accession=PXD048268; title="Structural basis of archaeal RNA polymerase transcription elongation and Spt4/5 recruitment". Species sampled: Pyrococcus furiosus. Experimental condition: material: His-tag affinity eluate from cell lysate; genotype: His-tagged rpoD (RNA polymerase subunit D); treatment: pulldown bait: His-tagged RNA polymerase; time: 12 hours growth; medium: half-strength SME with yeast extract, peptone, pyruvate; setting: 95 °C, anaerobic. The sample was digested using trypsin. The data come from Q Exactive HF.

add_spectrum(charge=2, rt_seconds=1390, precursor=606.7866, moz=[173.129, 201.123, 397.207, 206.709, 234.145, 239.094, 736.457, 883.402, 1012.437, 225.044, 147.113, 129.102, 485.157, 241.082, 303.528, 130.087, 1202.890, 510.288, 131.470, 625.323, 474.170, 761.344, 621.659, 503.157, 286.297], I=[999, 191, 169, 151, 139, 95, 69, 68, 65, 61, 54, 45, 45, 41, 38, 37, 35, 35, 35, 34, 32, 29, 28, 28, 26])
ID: SLEEEDIYSK, 0.99
Modified residues: none
Formula: C52H81N11O22
Calculated mass: 1211.5558 Da
Precursor mass error: +2.4 ppm
Bond coverage: 7 of 9
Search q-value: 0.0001
Source protein: Inosine-5'-monophosphate dehydrogenase related protein I (PF1794, Q8U026)
Annotated peaks: 147.113 is y1+, 234.145 is y2+, 397.207 is y3+, 510.288 is y4+, 625.323 is y5+, 883.402 is y7+, 1012.437 is y8+, 201.123 is b2+, 129.102 is y1-H2O+, 130.087 is y1-NH3+, 173.129 is a2+, 503.157 is int. EEED